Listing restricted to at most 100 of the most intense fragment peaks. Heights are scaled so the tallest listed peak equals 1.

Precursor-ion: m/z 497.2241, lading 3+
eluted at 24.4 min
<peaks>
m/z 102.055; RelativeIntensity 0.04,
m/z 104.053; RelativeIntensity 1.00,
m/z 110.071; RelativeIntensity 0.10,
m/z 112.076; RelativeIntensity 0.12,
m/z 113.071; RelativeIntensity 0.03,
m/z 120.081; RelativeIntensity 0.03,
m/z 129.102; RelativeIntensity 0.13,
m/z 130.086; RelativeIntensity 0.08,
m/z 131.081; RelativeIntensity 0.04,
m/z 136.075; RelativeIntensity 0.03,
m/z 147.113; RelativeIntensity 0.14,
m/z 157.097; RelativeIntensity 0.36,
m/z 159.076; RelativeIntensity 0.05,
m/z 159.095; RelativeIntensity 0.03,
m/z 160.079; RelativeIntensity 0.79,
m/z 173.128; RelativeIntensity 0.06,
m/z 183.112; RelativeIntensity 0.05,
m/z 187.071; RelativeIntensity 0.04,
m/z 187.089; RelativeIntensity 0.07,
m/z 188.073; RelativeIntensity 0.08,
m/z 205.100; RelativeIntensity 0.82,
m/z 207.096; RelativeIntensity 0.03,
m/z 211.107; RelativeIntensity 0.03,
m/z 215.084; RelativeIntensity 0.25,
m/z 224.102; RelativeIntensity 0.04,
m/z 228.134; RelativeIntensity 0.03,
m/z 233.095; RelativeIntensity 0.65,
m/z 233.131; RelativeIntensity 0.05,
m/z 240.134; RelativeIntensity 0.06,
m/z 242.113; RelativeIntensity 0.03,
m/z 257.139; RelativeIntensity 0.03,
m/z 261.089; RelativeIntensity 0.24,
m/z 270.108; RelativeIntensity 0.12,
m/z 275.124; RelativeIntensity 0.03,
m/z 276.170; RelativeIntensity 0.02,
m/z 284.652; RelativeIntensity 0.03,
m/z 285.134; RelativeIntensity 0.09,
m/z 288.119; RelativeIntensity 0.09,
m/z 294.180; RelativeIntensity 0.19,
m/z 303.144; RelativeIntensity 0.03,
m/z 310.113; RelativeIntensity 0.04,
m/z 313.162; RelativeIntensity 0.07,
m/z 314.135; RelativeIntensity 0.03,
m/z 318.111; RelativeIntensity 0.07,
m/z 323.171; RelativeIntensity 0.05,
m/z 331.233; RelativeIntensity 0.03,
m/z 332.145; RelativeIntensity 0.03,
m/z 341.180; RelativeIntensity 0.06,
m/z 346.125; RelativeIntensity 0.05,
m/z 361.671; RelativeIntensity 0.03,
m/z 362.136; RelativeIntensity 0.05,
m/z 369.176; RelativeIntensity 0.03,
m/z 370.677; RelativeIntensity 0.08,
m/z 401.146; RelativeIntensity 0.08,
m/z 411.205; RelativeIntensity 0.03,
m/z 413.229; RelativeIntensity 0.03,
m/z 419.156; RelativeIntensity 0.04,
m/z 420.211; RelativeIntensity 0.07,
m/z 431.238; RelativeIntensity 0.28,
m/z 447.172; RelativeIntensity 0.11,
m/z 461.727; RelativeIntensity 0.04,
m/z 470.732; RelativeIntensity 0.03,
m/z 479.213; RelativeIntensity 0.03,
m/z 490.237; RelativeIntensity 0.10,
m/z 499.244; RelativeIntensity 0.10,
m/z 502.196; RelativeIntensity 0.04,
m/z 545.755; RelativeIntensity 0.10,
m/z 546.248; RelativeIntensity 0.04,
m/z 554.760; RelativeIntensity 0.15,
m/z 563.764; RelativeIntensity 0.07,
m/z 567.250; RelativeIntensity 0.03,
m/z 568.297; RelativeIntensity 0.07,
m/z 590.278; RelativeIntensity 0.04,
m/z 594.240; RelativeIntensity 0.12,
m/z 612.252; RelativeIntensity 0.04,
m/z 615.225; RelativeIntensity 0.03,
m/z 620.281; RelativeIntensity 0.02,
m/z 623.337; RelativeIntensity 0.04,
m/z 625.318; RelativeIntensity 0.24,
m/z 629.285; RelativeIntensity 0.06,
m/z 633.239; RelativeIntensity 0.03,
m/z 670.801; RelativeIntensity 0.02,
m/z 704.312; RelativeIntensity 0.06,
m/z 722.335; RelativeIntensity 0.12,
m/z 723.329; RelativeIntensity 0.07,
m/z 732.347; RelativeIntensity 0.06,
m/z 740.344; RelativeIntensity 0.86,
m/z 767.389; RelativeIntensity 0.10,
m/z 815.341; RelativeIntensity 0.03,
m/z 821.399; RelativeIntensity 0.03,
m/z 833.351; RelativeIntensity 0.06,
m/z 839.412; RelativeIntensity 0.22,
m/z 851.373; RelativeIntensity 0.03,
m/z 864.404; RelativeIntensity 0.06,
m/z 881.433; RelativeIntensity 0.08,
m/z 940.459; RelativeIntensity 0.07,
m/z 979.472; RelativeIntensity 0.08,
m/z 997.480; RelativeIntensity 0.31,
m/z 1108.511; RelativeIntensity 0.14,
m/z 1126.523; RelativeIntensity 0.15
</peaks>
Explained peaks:
102.06	imm. E
104.05	imm. M
110.07	imm. H
120.08	imm. F
129.10	y1-H2O
130.09	y1-NH3
131.08	int(GT-CO)
147.11	y1
159.08	int(GT)
187.07	int(EG)
205.10	a2
215.08	b2-H2O
233.10	b2
257.14	int(HF-CO)
261.09	int(ME)
270.11	int(EGT-H2O)
275.12	int(HH)
276.17	y2-H2O
284.65	y4^2
285.13	int(HF)
288.12	int(EGT)
294.18	y2
310.11	int(N(+0.98)GH)
313.16	y5^2
318.11	int(MEG)
332.15	int(GHH)
346.13	b3-H2O
362.14	int(TME)
370.68	y6^2
413.23	y3-H2O
419.16	int(TMEG)
420.21	y7^2
431.24	y3
447.17	int(N(+0.98)GHH)
461.73	y8-H2O^2
470.73	y8^2
479.21	int(GHHF)
490.24	y9-H2O^2
499.24	y9^2
554.76	y10-H2O^2
563.76	y10^2
568.30	y4
620.28	y11-H2O^2
625.32	y5
629.29	y11^2
633.24	b6-H2O
670.80	y12-H2O^2
740.34	y6
839.41	y7
940.46	y8
979.47	y9-H2O
997.48	y9
1108.51	y10-H2O
1126.52	y10
Sequence: MTMEGTVN(+0.98)GHHFK
Confidence: confident, 99%
Modified residues: deamidation on N8 | Elemental formula: C63H96N18O20S2 | Calculated mass: 1488.6490 Da | Intensity explained: 70% | Cleavages seen: 11 of 12 | Observed mass: 1488.650 Da

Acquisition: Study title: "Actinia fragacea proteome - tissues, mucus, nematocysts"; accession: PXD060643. Derived from Actinia fragacea. The sample: material: nematocysts; extract: SDT buffer protein extract, trypsin digest. Protease for the digest: trypsin. Which instrument? Q Exactive HF.